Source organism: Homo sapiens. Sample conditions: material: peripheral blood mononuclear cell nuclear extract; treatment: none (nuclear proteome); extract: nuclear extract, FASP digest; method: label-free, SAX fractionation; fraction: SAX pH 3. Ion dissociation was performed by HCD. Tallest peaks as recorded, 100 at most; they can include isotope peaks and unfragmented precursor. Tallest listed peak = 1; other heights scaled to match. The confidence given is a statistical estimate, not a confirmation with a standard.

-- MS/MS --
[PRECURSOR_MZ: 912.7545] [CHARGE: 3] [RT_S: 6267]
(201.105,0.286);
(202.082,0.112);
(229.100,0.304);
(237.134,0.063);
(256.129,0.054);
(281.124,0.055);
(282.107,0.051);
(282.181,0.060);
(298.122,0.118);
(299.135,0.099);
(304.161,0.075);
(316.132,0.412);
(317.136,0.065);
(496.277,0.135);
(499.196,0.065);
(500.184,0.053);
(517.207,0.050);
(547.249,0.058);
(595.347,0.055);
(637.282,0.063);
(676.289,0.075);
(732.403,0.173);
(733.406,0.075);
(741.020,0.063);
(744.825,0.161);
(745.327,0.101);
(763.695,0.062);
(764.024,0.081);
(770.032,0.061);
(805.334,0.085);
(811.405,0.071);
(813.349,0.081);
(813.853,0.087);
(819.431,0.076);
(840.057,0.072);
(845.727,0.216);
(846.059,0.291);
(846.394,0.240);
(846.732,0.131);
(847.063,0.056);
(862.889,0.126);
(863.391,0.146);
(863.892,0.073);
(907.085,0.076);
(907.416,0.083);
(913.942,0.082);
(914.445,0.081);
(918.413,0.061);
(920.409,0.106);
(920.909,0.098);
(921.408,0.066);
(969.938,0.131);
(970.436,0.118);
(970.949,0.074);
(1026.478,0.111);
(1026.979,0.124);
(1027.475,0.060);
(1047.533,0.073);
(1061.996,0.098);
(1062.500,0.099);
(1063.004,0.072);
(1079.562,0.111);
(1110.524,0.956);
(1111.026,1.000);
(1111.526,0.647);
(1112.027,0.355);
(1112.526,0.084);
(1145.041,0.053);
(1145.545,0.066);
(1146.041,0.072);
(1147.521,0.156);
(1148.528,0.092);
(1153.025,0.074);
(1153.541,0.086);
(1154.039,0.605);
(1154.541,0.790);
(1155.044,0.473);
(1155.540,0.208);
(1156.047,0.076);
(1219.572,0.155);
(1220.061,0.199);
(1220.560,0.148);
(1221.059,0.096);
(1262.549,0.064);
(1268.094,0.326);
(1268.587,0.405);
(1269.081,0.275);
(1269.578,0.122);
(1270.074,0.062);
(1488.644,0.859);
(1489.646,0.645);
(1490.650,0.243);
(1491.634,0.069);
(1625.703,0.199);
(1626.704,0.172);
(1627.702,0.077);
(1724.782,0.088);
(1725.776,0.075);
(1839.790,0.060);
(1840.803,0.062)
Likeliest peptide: NSPMSPALVDVHPEDTQLEENEER
P(correct): 0.99
PTMs: none; Calculated monoisotopic mass: 2735.2345 Da; Explained intensity: 85%; Organism: Homo sapiens; Order not fixed by the main ion series: N1-S2, P13-E14, T16-Q17, N21-E22, E23-R24
Peak assignments: 201.105 = internal-PM-CO, 202.082 = b2, 229.100 = internal-PM, 237.134 = internal-VH, 256.129 = internal-SPA, 281.124 = b3-H2O, 282.107 = b3-NH3, 282.181 = internal-PAL, 298.122 = internal-SPM-H2O, 299.135 = b3, 304.161 = y2, 316.132 = internal-SPM, 317.136 = internal-SPM+i, 496.277 = internal-PALVD, 499.196 = b5-H2O, 500.184 = b5-NH3, 517.207 = b5, 547.249 = y4, 595.347 = internal-PALVDV, 676.289 = y5, 744.825 = y12^2, 745.327 = y12^2+i, 805.334 = y6, 813.349 = y13^2, 813.853 = y13^2+i, 845.727 = y22^3, 846.059 = y22^3+i, 846.394 = y22^3+2i, 846.732 = y22^3+3i, 862.889 = y14^2, 863.391 = y14^2+i, 863.892 = y14^2+2i, 918.413 = y7, 920.409 = y15^2, 920.909 = y15^2+i, 921.408 = y15^2+2i, 969.938 = y16^2, 970.436 = y16^2+i, 1026.478 = y17^2, 1026.979 = y17^2+i, 1027.475 = y17^2+2i, 1061.996 = y18^2, 1062.500 = y18^2+i, 1063.004 = y18^2+2i, 1110.524 = y19^2, 1111.026 = y19^2+i, 1111.526 = y19^2+2i, 1112.027 = y19^2+3i, 1145.041 = y20-H2O^2, 1145.545 = y20-H2O^2+i, 1146.041 = y20-H2O^2+2i, 1147.521 = y9, 1148.528 = y9+i, 1154.039 = y20^2, 1154.541 = y20^2+i, 1155.044 = y20^2+2i, 1155.540 = y20^2+3i, 1262.549 = y10, 1268.094 = y22^2, 1268.587 = y22^2+i, 1269.081 = y22^2+2i, 1269.578 = y22^2+3i, 1488.644 = y12, 1489.646 = y12+i, 1490.650 = y12+2i, 1625.703 = y13, 1626.704 = y13+i, 1627.702 = y13+2i, 1724.782 = y14, 1725.776 = y14+i, 1839.790 = y15, 1840.803 = y15+i